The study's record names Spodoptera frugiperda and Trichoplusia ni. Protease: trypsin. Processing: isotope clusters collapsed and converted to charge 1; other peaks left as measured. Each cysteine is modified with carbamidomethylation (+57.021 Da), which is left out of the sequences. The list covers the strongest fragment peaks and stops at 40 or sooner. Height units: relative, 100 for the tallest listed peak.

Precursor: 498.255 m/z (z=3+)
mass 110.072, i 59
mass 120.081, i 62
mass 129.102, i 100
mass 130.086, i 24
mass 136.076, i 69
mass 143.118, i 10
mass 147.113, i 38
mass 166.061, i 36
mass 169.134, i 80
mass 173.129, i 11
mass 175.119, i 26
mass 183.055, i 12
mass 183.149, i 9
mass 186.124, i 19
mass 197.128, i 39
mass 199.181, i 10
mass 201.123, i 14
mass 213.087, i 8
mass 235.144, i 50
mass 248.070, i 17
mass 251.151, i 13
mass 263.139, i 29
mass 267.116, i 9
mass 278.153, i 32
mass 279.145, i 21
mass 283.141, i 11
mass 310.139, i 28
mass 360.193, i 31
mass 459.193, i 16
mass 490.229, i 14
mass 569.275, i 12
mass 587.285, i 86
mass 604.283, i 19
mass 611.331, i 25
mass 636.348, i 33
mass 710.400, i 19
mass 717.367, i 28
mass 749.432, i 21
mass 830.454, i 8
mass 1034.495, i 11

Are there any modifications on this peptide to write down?
None.

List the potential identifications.
PVYVFDGKPPDMK
Posterior probability: 99%
Competing matches: n/a

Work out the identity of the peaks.
129.102 is y1-H2O, 587.285 is y5, 169.134 is a2, 136.076 is immonium Y, 120.081 is immonium F, 235.144 is int. VY-CO, 197.128 is b2, 147.113 is y1, 278.153 is y2, 360.193 is b3, 263.139 is int. VY, 310.139 is int. PPD, 130.086 is y1-NH3, 186.124 is int. GK, 490.229 is y4, 569.275 is y5-H2O, 1034.495 is y9, 213.087 is int. PD

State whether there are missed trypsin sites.
No.